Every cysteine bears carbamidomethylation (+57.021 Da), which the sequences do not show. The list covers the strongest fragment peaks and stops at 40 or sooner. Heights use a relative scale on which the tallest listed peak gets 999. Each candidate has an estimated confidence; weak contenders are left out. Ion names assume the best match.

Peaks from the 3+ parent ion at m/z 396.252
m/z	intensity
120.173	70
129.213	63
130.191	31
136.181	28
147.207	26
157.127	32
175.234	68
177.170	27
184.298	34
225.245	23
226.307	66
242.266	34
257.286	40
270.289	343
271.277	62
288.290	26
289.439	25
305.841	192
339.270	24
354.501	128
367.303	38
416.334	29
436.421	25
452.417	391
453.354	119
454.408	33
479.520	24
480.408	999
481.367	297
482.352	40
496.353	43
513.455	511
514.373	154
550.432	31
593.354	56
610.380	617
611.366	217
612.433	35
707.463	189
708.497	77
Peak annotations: none
Assignment: RLPLPPPQIR (60%); or anything else (40%)

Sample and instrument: The sample: run type: standard. For these spectra the fragmentation method was HCD. Sample: chemically synthesised peptides.